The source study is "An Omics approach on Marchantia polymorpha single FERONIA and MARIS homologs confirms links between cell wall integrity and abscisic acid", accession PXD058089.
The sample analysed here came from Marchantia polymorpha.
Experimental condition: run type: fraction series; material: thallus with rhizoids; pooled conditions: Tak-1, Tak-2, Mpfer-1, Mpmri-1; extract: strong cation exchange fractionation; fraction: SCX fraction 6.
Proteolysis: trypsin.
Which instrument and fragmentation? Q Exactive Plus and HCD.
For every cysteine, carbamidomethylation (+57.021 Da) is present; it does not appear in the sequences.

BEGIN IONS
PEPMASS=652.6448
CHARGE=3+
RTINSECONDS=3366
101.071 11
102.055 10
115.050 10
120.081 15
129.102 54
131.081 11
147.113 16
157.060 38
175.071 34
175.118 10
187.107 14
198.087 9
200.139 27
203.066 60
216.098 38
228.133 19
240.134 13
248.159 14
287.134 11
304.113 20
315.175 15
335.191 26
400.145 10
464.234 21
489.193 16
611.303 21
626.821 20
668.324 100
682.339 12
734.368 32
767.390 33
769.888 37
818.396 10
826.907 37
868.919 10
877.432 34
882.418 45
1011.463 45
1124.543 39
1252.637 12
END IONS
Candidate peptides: {"SDTNASQKLEDVGFESTK": "99%"}
Mass error: +0.3 ppm
Bond coverage: 15 of 17
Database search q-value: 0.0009
Organism: Marchantia polymorpha
Precursor neutral mass: 1954.913 Da
Peptide ends: one end was not made by the enzyme
Residues whose order the peaks leave open: S1-D2, S6-Q7
Assigned peaks: y1 (147.11), y2 (248.16), y3 (335.19), y4 (464.23), y5 (611.30), y6 (668.32), y7 (767.39), y8 (882.42), y9 (1011.46), y10 (1124.54), y11 (1252.64), y11^2 (626.82), y13^2 (734.37), y14^2 (769.89), y15^2 (826.91), y16^2 (877.43), b2 (203.07), b3 (304.11), b5 (489.19), y1-H2O (129.10), y12-NH3^2 (682.34), y15-NH3^2 (818.40), y16-NH3^2 (868.92), b4-H2O (400.15), a2 (175.07), internal TN-H2O (198.09), internal TN (216.10), internal TNA (287.13), immonium Q (101.07), immonium E (102.06), immonium F (120.08)